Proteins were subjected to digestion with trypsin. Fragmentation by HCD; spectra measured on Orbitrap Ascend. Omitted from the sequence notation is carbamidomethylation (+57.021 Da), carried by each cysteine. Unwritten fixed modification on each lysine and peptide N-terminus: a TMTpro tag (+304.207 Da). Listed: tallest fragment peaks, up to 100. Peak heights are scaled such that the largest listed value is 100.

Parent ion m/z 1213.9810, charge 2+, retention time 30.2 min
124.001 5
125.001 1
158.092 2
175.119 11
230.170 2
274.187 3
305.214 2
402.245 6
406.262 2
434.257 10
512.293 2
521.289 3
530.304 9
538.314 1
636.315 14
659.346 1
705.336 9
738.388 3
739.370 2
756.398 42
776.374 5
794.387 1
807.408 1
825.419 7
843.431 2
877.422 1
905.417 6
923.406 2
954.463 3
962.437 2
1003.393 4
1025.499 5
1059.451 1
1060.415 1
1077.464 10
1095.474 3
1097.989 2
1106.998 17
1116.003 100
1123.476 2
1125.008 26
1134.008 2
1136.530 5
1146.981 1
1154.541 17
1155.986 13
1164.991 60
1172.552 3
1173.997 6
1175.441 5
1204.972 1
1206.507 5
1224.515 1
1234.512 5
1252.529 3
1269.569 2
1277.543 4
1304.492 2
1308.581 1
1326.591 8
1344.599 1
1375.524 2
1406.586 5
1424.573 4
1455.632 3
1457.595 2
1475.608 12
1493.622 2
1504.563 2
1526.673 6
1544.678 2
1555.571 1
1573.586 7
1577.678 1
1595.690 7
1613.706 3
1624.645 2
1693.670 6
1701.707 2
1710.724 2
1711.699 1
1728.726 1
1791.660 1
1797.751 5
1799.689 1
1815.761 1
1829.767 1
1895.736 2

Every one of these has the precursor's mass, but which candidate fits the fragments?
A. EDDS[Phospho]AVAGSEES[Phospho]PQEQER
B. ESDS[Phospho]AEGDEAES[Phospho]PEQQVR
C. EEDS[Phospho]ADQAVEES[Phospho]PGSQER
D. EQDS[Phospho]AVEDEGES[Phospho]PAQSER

B.

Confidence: 0.99
Fragment matches: {"1164.991": "prec-H3PO4 2+", "756.398": "y6", "1154.541": "y10-H3PO4", "636.315": "b3", "175.119": "y1", "434.257": "b1", "1077.464": "b8-H3PO4", "705.336": "b4-H3PO4", "530.304": "y4", "1326.591": "y12-H3PO4", "1573.586": "b12-H3PO4", "825.419": "y7-H3PO4", "1526.673": "y14-H3PO4", "905.417": "b6-H3PO4", "402.245": "y3", "1693.670": "y15-H3PO4", "1175.441": "b8", "776.374": "b5-H3PO4", "1025.499": "y9-H3PO4", "1406.586": "b11-H3PO4", "1206.507": "b9-H3PO4", "1234.512": "y10-H2O", "1003.393": "b6", "1277.543": "b10-H3PO4", "1424.573": "y12", "954.463": "y8-H3PO4", "1455.632": "y13-H3PO4", "1252.529": "y10", "521.289": "b2", "274.187": "y2", "738.388": "y6-H2O", "739.370": "y6-NH3", "923.406": "y7", "962.437": "b7-H3PO4", "1304.492": "b9", "1624.645": "y14", "1504.563": "b11", "1269.569": "y11-H3PO4", "1375.524": "b10", "1123.476": "y9", "305.214": "cleaved tag", "512.293": "y4-H2O", "158.092": "y1-NH3", "406.262": "a1", "1895.736": "y17-H3PO4", "1060.415": "b7", "1799.689": "b14-H3PO4", "1791.660": "y15", "1204.972": "prec-H2O 2+", "659.346": "y5"}